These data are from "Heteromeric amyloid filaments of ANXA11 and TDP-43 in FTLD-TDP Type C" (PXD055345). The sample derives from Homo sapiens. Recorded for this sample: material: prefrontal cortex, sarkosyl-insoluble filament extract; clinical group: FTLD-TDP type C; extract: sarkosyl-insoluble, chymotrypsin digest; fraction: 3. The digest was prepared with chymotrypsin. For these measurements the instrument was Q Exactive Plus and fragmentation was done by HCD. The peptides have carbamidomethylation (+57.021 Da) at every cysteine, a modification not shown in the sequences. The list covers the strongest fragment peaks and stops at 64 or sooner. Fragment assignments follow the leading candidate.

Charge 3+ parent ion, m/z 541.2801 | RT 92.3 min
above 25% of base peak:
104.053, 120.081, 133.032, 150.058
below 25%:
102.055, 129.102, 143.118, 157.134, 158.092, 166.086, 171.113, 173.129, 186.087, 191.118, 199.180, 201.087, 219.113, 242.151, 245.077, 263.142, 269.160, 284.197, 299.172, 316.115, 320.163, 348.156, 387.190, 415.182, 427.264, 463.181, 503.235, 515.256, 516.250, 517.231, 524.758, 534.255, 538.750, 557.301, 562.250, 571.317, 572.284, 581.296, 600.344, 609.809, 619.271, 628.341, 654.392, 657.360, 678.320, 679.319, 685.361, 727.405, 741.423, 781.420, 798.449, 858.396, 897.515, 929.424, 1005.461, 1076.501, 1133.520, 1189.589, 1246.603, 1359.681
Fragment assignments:
| m/z | ion |
|---|---|
| 150.058 | y1 |
| 120.081 | imm F |
| 104.053 | imm M |
| 1076.501 | b11 |
| 219.113 | b2 |
| 191.118 | a2 |
| 143.118 | int. IG-CO |
| 463.181 | b4 |
| 263.142 | y2 |
| 1189.589 | b12 |
| 171.113 | int. IG |
| 534.255 | a5 |
| 348.156 | b3 |
| 102.055 | imm E |
| 562.250 | b5 |
| 316.115 | int. AED |
| 538.750 | b11 2+ |
| 201.087 | int. AE |
| 1005.461 | b10 |
| 245.077 | int. ED |
| 415.182 | int. AEDV |
| 503.235 | b10 2+ |
| 320.163 | y3 |
| 284.197 | int. IIG |
| 1359.681 | b14 |
| 571.317 | y12-H2O 2+ |
| 619.271 | b6 |
| 242.151 | int. GAI |
Likeliest peptide: FAEDVGSNKGAIIGLM
Reliability: 99%
Modified residues: none | Mass error: +0.2 ppm | Backbone bonds with an ion: 11 of 15 | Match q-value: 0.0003 | Source protein: Amyloid-beta precursor protein (APP, P05067) | Organism: Homo sapiens | Order not shown by the fragments: F1-A2, S7-G10